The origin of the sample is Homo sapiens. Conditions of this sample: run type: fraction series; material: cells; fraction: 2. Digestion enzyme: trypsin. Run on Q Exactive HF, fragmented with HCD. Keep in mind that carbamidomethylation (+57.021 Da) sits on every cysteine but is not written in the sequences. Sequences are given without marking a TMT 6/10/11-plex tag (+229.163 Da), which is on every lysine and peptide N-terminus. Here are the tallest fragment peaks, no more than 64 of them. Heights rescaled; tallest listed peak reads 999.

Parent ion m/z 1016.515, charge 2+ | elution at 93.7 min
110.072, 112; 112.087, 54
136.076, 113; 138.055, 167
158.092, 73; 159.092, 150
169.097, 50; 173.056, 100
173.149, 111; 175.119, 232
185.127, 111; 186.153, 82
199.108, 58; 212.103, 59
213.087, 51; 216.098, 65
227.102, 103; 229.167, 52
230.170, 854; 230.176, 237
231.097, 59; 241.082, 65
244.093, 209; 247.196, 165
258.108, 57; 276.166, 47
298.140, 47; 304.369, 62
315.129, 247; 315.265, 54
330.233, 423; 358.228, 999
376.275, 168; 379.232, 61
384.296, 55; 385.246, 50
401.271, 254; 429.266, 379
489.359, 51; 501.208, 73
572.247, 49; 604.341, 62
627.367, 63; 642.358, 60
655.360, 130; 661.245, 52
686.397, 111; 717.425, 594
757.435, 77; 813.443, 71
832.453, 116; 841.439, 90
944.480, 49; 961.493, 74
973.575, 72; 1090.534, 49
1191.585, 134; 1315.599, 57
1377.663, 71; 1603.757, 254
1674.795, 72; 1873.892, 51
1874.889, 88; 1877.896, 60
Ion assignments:
- y1, 175.119
- y2, 276.166
- y5, 604.341
- y6, 717.425
- y7, 832.453
- y8, 961.493
- y9, 1090.534
- y10, 1191.585
- y11, 1377.663
- y13, 1603.757
- y14, 1674.795
- b1, 358.228
- b2, 429.266
- b4, 655.360
- b5, 841.439
- b9, 1315.599
- y1-NH3, 158.092
- a1, 330.233
- a2, 401.271
- a4, 627.367
- a5, 813.443
- internal AP, 169.097
- internal PE-CO, 199.108
- internal TE-H2O, 213.087
- internal SQ, 216.098
- internal PE, 227.102
- internal TE, 231.097
- internal APE, 298.140
- imm. R-NH3, 112.087
- imm. W, 159.092
- cleaved tag, 230.170
Plausible peptides:
1. QAPEWTEEDLSQLTR, probability 0.99
Chemical formula: C85[13C]4H139N22[15N]O31
Monoisotopic mass: 2031.0112 Da
Share of listed intensity explained: 65%
Bonds covered: 11 of 14
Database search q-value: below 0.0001
Observed mass: 2031.015 Da
Residues whose order the peaks leave open: P3-E4, S11-L13